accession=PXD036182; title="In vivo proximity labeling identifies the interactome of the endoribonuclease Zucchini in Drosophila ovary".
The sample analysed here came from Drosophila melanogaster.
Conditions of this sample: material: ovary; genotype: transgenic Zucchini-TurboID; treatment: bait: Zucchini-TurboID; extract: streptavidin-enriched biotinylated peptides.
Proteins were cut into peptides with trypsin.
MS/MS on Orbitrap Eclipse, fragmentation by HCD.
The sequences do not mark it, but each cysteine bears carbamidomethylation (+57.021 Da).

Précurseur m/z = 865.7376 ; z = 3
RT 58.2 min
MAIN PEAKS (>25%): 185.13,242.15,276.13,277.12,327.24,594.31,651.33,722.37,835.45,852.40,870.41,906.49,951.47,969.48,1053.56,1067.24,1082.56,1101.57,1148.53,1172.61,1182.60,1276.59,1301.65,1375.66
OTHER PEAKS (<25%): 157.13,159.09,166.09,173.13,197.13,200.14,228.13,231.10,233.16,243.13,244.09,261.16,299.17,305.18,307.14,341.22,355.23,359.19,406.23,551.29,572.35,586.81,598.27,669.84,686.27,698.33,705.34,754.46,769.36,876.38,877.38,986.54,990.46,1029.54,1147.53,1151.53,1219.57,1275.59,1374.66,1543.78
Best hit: VSICHTATVIANAFMHSGTTSDQF, probability 90%
Calculated mass: 2594.1894 Da
Explained intensity: 20%
Backbone bonds with an ion: 8 of 23
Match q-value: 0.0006
Protein match: 26S proteasome non-ATPase regulatory subunit 1 (Rpn2, Q9V3P6)
Species: Drosophila melanogaster
Neutral mass: 2594.191 Da
Termini: one end was not made by the enzyme
Stretches of unproven order: V1-T6, A11-A13, F14-D22
Peak identities:
ion	m/z
y1	166.09
y2-H2O	276.13
y2-NH3	277.12
b13++	669.84
b6	698.33
b7	769.36
b8-H2O	852.40
b8	870.41
b9-H2O	951.47
b9	969.48
b10	1082.56
b22++	1151.53